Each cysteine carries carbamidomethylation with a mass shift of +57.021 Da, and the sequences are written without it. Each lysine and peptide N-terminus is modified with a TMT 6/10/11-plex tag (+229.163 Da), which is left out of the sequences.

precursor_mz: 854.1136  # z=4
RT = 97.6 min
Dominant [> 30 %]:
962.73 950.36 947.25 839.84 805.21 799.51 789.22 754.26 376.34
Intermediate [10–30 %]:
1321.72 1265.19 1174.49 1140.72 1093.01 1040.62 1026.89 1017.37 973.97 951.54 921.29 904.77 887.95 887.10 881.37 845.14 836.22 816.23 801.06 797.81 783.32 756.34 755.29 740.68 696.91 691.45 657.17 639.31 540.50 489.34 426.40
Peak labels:
y1 +K 376.34
y3 +S(ph)N 657.17
y9^2 691.45
y11^2 +NV 797.81
y13^2 +IT 904.77
y14^2 +D 962.73
y15^2 +E 1026.89
b3 +DFF 639.31
b4 +D 754.26
b5^2 +P 426.40
b6 +V 950.36
b15^2 1017.37
b19^2 1265.19
y12-98^2 799.51
b20^2 or y20-18^2 1321.72
b4 13C 755.29
b6 13C 951.54
Plausible peptides: {"DFFDPVES(ph)DEDITNVHDDELDS(ph)NK": "highly likely"}
Chemical formula: C134[13C]8H213N31[15N]2O60P2
Monoisotopic mass: 3412.4315 Da
Bond coverage: 12 of 23
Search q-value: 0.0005
Protein: U3 small nucleolar ribonucleoprotein protein MPP10 (MPHOSPH10, O00566)
Species: Homo sapiens

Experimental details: Material from Homo sapiens was analysed. Sample details: strain: HEK293T; material: cells; extract: phosphopeptide enrichment (Fe-NTA); fraction: 2. Digestion enzyme: trypsin. The mass spectrometer used was Orbitrap Fusion Lumos, with CID as the fragmentation method. Expect fragment mass errors of up to 0.5 m/z.